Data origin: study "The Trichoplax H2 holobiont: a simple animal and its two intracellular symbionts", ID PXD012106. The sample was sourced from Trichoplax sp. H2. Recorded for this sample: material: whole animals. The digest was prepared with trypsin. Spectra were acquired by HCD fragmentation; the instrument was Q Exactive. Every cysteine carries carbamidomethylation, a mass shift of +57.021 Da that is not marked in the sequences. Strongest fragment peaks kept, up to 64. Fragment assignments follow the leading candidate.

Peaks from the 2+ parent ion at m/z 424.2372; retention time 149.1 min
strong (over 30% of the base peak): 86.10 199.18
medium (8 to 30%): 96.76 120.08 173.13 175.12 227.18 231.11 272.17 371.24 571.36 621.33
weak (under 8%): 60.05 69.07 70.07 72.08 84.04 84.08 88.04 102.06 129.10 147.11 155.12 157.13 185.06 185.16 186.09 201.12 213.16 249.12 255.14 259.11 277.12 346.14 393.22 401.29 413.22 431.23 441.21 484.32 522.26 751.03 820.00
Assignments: [(175.12, "y1"), (272.17, "y2"), (371.24, "y3"), (484.32, "y4"), (571.36, "y5"), (277.12, "b2"), (255.14, "y2-NH3"), (259.11, "b2-H2O"), (346.14, "b3-H2O"), (102.06, "a1"), (249.12, "a2"), (173.13, "int(SI-CO)"), (185.16, "int(IV-CO)"), (201.12, "int(SI)"), (213.16, "int(IV)"), (60.05, "Imm-S"), (70.07, "Imm-P"), (72.08, "Imm-V"), (84.04, "Imm-E-H2O"), (86.10, "Imm-L/I"), (120.08, "Imm-F")]
Plausible peptides:
1) EFSIVPR	confident
PTMs: none
Share of listed intensity explained: 64%
Bonds covered: 5 of 6
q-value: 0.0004
Observed mass: 846.460 Da
Stretches of unproven order: E1-F2